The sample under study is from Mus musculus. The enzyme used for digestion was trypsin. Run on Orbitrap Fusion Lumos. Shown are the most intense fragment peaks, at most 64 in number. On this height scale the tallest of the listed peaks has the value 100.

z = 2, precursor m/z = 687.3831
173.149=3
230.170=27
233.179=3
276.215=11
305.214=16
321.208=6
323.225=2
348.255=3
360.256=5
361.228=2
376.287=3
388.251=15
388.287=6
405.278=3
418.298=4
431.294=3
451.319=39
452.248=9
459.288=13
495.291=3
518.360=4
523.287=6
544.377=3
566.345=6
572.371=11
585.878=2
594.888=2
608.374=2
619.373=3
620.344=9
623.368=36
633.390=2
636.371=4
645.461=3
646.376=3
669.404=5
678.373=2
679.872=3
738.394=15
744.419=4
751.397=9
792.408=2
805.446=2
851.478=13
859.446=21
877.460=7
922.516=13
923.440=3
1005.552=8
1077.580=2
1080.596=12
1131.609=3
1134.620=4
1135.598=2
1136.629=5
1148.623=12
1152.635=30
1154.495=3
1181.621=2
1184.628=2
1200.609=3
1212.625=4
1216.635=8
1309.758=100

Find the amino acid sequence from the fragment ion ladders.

The precursor, m/z 687.3831 with charge state 2+, has neutral mass 1372.752 Da.

y series (read from the C-terminus; start 19.018, water plus a proton):
y1 451.319: +432.301 = K(+304.21)
y2 566.345: +115.026 = D
y3 623.368: +57.023 = G
y4 738.394: +115.026 = D
y5 851.478: +113.084 = L/I
y6 922.516: +71.038 = A
MH+ - last y ion: 451.24 = M(+15.99) with the terminal +304.21

In the b series, reading runs from the N-terminus and begins at a proton (1.007):
b1 452.248: +451.241 = M(+15.99) with the terminal +304.21
b2 523.287: +71.039 = A
b3 636.371: +113.084 = L/I
b4 751.397: +115.026 = D
b6 923.440: +172.043 = perhaps D + G (order unknown)
From the final b ion to the full peptide (MH+, water subtracted): 432.31 = K(+304.21)

Matched peptide: (tmtpro)-M(ox)ALDGDK(tmtpro). Calculated mass: 1372.752 Da. Note that the steps do not separate L from I.

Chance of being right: 0.99
Ions assigned: 451.319 y1, 566.345 y2, 623.368 y3, 738.394 y4, 851.478 y5, 922.516 y6, 452.248 b1, 523.287 b2, 636.371 b3, 751.397 b4, 923.440 b6, 459.288 b2-CH4SO, 572.371 b3-CH4SO, 744.419 b5-CH4SO, 859.446 b6-CH4SO, 495.291 a2, 608.374 a3, 678.373 precursor-H2O++, 305.214 cleaved tag